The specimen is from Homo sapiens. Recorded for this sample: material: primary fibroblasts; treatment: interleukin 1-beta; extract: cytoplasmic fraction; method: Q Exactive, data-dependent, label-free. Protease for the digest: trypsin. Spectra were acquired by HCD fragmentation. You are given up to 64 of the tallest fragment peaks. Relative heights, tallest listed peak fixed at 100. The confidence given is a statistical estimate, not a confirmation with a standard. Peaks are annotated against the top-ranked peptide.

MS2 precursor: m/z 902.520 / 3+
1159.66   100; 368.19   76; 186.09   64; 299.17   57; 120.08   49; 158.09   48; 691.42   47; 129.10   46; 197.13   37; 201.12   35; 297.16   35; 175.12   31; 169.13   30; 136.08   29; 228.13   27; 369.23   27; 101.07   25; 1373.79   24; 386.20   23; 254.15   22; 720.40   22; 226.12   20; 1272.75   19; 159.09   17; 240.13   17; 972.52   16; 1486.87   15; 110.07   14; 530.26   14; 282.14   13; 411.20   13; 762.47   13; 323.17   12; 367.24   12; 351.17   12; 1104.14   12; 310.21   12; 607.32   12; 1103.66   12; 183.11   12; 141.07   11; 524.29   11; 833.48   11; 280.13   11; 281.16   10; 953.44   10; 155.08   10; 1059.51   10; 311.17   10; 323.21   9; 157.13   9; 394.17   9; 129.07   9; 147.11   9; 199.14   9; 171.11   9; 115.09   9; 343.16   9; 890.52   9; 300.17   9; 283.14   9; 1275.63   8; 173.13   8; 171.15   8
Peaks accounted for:
y1 175.12
y3 369.23
y6 691.42
y7 762.47
y8 890.52
y11 1159.66
y12 1272.75
y13 1373.79
y14 1486.87
y22^2 1103.66
b2 186.09
b3 299.17
b4 386.20
b3-H2O 281.16
b3-NH3 282.14
b4-H2O 368.19
a2 158.09
int. GP 155.08
int. PV-CO 169.13
int. IG 171.11
int. IS-CO 173.13
int. IS-H2O 183.11
int. PV 197.13
int. IS 201.12
int. PQ 226.12
int. IGG 228.13
int. GPQ 283.14
int. PQA 297.16
int. LPV 310.21
int. PPK 323.21
int. PVIG 367.24
Imm-Q 101.07
Match: NAISLPVIGGPQALTLPTAQAPPKPPR selected as M+1 - tentative, 60% or NAISLPVIGGPQ(deam)ALTLPTAQAPPKPPR - speculative, 30%
Precursor neutral mass: 2704.538 Da (M+1 peak)